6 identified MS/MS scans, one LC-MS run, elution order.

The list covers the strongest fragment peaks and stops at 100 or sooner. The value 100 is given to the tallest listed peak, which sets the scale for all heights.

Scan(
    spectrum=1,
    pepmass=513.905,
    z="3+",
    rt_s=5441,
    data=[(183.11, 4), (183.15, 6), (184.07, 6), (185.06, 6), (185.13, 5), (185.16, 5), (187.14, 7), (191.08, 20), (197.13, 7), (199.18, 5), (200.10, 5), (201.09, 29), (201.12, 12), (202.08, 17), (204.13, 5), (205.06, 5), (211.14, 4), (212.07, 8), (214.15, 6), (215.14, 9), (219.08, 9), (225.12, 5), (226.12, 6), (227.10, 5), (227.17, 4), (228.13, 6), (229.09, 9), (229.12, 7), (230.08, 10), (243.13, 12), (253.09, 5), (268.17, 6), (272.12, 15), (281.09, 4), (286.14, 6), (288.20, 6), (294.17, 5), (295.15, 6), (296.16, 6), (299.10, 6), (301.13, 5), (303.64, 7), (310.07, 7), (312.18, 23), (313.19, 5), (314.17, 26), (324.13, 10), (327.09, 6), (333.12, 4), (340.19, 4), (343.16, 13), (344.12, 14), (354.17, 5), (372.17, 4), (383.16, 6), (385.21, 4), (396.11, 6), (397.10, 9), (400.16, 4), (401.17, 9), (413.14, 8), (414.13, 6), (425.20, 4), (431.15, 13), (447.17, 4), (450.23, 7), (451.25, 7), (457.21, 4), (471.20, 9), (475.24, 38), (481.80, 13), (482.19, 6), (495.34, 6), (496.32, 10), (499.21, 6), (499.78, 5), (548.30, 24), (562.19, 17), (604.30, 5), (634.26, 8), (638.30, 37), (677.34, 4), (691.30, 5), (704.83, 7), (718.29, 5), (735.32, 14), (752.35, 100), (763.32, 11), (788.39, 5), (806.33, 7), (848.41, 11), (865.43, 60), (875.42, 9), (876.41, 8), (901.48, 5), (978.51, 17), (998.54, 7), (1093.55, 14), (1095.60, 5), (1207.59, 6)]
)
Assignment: MSNNDLLNYYHR - 0.99
Matched intensity: 43% | Bond coverage: 10 of 11 | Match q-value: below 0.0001 | Protein: Bacteriochlorophyllide d C-20 methyltransferase (bchU, Q8KGE0) | Protein positions: 1-12
Fragment assignments:
- 191.08: a2
- 219.08: b2
- 294.17: y2-H2O
- 295.15: y2-NH3
- 312.18: y2
- 333.12: b3
- 343.16: internal-NDL
- 344.12: internal-NND
- 431.15: internal-SNND
- 447.17: b4
- 457.21: internal-NNDL
- 475.24: y3
- 562.19: b5
- 604.30: y9++
- 638.30: y4
- 704.83: y11++
- 735.32: y5-NH3
- 752.35: y5
- 848.41: y6-NH3
- 865.43: y6
- 978.51: y7
- 1093.55: y8
- 1207.59: y9
Further peaks fit a co-eluting peptide: ADHFYVDDENWK, charge 3, m/z 513.56; its peaks: b3 324.13, b4 471.20, b5 634.26, y5 691.30, y6 806.33

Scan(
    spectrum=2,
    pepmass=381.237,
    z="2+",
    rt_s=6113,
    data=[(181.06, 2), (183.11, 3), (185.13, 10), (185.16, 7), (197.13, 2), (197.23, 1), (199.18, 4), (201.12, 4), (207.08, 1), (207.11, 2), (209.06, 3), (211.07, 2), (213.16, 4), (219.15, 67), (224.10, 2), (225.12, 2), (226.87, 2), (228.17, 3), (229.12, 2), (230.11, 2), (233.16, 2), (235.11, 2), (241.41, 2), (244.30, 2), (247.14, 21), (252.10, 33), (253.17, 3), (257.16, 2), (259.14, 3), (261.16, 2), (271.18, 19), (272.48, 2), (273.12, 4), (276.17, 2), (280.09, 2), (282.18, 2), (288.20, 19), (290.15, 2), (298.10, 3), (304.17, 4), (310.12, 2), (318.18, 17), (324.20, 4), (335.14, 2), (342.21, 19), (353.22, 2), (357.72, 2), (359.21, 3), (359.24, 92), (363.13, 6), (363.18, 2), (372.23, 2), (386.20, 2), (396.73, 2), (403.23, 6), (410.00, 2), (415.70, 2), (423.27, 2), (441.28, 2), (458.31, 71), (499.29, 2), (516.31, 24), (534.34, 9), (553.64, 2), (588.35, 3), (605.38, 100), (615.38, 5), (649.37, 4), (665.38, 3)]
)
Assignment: GVFVALR - 0.99
Matched intensity: 70% | Bond coverage: 4 of 6 | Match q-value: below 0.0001 | Protein: DUF1015 domain-containing protein (CT0137, Q8KG31) | Protein positions: 102-108
Fragment assignments:
- 185.13: internal-AL
- 219.15: internal-VF-CO
- 247.14: internal-VF
- 271.18: y2-NH3
- 276.17: a3
- 288.20: y2
- 304.17: b3
- 318.18: internal-FVA
- 342.21: y3-NH3
- 359.24: y3
- 372.23: precursor-H2O++
- 403.23: b4
- 441.28: y4-NH3
- 458.31: y4
- 588.35: y5-NH3
- 605.38: y5

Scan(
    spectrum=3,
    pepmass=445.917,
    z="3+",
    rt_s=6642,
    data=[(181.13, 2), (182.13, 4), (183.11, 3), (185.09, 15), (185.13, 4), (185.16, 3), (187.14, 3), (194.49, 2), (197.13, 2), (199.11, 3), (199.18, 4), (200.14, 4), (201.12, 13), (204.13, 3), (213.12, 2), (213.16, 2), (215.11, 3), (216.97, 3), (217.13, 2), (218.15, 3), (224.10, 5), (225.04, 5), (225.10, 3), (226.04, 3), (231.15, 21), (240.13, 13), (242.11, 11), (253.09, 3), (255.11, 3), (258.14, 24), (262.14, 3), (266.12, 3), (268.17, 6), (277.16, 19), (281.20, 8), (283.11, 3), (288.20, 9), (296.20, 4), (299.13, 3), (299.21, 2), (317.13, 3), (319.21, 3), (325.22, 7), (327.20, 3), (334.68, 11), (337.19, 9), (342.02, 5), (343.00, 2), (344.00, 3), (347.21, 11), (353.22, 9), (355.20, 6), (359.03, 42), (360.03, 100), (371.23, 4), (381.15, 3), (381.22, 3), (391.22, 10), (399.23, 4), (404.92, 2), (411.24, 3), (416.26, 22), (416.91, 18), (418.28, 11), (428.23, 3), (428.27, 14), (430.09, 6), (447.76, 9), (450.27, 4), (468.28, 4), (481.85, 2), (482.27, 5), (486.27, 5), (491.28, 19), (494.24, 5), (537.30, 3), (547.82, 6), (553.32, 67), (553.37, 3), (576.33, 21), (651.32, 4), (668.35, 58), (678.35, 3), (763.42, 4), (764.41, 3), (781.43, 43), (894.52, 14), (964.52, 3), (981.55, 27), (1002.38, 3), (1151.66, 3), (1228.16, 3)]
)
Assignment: SPGLSLIDHQLR - 0.99
Matched intensity: 59% | Bond coverage: 10 of 11 | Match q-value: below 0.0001 | Protein: Oxidoreductase, Gfo/Idh/MocA family (CT0373, Q8KFF4) | Protein positions: 116-127
Fragment assignments:
- 183.11: internal-LS-H2O
- 185.09: b2
- 201.12: internal-LS
- 224.10: b3-H2O
- 225.10: internal-DH-CO
- 240.13: internal-GLS-H2O
- 242.11: b3
- 253.09: internal-DH
- 258.14: internal-GLS
- 266.12: internal-HQ
- 268.17: internal-PGL
- 277.16: y4++
- 288.20: y2
- 327.20: a4
- 334.68: y5++
- 337.19: b4-H2O
- 355.20: b4
- 371.23: internal-GLSL
- 381.15: internal-DHQ
- 391.22: y6++
- 399.23: y3-NH3
- 416.26: y3
- 416.91: y11+++
- 447.76: y7++
- 468.28: internal-PGLSL
- 482.27: y8-H2O++
- 491.28: y8++
- 494.24: internal-IDHQ
- 537.30: b6-H2O
- 547.82: y9++
- 553.32: y4
- 576.33: y10++
- 651.32: y5-NH3
- 668.35: y5
- 763.42: y6-H2O
- 764.41: y6-NH3
- 781.43: y6
- 894.52: y7
- 964.52: y8-NH3
- 981.55: y8
- 1151.66: y10

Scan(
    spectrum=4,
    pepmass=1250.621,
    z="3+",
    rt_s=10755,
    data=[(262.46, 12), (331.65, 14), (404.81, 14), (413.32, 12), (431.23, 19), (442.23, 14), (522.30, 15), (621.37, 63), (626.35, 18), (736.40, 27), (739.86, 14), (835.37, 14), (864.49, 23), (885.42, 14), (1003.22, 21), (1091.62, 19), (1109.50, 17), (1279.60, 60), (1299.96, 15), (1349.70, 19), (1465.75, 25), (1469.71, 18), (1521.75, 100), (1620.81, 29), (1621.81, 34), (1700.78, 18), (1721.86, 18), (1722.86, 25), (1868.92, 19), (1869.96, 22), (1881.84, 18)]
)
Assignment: VAAAEALWHSENPASFSLFTVGDEENLKDVFSIR - 0.90
Matched intensity: 67% | Bond coverage: 14 of 33 | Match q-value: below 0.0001 | Protein: Cytochrome d ubiquinol oxidase, subunit I (cydA, Q8KBG9) | Protein positions: 253-286
Fragment assignments:
- 442.23: b5
- 522.30: y4
- 621.37: y5
- 626.35: b7
- 736.40: y6
- 864.49: y7
- 1091.62: y9
- 1279.60: b12
- 1349.70: y11
- 1469.71: y26++
- 1521.75: y13
- 1620.81: y14
- 1621.81: y14 13C
- 1721.86: y15
- 1722.86: y15 13C
- 1868.92: y16

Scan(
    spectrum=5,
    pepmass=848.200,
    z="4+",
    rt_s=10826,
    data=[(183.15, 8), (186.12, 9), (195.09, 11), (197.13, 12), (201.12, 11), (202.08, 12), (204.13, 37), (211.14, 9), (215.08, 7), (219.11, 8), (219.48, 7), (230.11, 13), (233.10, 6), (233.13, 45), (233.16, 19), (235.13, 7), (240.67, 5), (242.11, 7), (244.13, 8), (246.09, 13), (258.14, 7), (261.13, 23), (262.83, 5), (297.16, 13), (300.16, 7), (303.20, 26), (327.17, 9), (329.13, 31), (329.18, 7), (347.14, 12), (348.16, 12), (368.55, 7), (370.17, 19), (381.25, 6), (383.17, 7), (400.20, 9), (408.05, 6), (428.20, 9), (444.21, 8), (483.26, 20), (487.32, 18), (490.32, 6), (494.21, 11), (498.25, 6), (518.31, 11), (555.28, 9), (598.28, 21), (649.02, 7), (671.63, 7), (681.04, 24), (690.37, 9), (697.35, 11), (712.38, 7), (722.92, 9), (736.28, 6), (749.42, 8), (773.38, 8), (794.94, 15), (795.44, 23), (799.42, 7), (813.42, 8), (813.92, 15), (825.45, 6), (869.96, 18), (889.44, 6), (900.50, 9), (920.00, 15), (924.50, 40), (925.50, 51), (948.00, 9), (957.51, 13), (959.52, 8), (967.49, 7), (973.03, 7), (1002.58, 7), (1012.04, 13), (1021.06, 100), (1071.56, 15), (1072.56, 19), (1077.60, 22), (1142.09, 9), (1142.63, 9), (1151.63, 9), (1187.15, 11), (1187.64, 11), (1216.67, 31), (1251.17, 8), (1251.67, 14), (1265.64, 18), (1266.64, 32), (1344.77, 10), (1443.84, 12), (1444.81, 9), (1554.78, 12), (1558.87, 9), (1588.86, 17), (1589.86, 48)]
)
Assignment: GGMTVSLSGVEAFLPGSQIDVKPVRDFDALVGK - 0.90
Matched intensity: 38% | Bond coverage: 14 of 32 | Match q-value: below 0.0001 | Protein: 30S ribosomal protein S1 (rpsA, Q8KFN4) | Protein positions: 109-141
Fragment assignments:
- 186.12: y2-H2O
- 204.13: y2
- 242.11: internal-PGS
- 244.13: internal-SGV
- 246.09: b3
- 258.14: internal-LSG
- 300.16: internal-VEA
- 303.20: y3
- 329.13: b4-H2O
- 329.18: internal-SQI
- 347.14: b4
- 370.17: internal-PGSQ
- 428.20: b5-H2O
- 444.21: internal-SQID
- 483.26: internal-PGSQI
- 487.32: y5
- 598.28: internal-PGSQID
- 681.04: y19+++
- 749.42: y7
- 889.44: b10
- 900.50: y16++
- 1012.04: y19-H2O++
- 1021.06: y19++
- 1077.60: y20++
- 1216.67: y11
- 1251.17: y23++
- 1251.67: y23++ 13C
- 1344.77: y12
- 1443.84: y13
- 1558.87: y14
Further peaks fit a co-eluting peptide: M[Oxidation]LSNYTQVPLIGHFPFIASFSR, charge 3, m/z 847.77; its peaks: b2 261.13, b3 348.16, y8 924.50, y9 1071.56, y11 1265.64, y14 1588.86

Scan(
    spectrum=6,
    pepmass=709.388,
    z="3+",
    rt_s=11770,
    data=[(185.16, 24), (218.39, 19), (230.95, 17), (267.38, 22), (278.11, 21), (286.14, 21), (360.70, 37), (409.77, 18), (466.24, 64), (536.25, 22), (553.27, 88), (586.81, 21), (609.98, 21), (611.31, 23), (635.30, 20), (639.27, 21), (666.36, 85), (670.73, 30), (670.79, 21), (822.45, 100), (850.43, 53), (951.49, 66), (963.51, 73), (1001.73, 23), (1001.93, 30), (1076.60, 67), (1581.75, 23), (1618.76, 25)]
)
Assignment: [Gln->pyro-Glu]-QKPEELAAILVEGVLSGAYR - 0.90
Matched intensity: 63% | Bond coverage: 8 of 19 | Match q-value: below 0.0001 | Protein: Probable cytosol aminopeptidase (pepA, Q8KD74) | Protein positions: 119-138
Fragment assignments:
- 286.14: internal-VEG
- 466.24: y4
- 536.25: y5-NH3
- 553.27: y5
- 611.31: internal-PEELAA
- 666.36: y6
- 822.45: y8
- 850.43: b8
- 951.49: y9
- 963.51: b9
- 1076.60: b10

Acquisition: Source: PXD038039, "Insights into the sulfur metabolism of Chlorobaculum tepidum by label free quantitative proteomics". Species: Chlorobaculum tepidum TLS. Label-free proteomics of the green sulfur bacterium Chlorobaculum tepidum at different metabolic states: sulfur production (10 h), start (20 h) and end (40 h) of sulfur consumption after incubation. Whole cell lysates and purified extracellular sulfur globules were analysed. Sample details: material: whole cell lysate; time: 40 hours post incubation. Protease: trypsin. Method used for fragmentation: HCD.